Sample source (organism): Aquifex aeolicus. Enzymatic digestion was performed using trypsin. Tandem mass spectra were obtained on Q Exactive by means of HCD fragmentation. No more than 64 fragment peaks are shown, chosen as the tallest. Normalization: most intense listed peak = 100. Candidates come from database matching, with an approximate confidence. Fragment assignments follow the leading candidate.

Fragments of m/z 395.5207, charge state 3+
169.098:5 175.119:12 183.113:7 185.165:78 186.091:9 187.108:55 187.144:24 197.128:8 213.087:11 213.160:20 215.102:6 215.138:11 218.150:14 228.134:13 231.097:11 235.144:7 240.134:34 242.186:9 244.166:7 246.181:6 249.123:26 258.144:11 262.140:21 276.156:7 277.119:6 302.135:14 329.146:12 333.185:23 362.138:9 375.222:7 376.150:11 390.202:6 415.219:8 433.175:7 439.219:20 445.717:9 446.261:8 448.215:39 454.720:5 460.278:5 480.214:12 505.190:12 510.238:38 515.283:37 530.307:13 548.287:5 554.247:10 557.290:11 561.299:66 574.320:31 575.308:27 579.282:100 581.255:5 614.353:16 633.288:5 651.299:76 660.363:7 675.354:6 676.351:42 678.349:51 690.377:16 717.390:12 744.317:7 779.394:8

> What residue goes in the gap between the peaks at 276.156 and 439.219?
The spacing comes out at 163.063. That corresponds to tyrosine (Y), residue mass 163.063.

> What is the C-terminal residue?
That is lysine (K).

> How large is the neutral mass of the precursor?
Applying (m/z − 1.00728) × 3 yields 1183.540 Da.

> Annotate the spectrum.
- 276.16: y2
- 439.22: y3
- 554.25: y4
- 651.30: y5
- 779.39: y6
- 390.20: y6++
- 454.72: y7++
- 277.12: b2
- 258.14: y2-H2O
- 633.29: y5-H2O
- 445.72: y7-H2O++
- 510.24: y8-H2O++
- 249.12: a2

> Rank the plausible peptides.
FEEKPDYEK, 99%
Probably mixed in: ITEALKD (2+), giving b2 215.14, y2 262.14, y3 375.22, b4 415.22, y4 446.26, y5 575.31, y6 676.35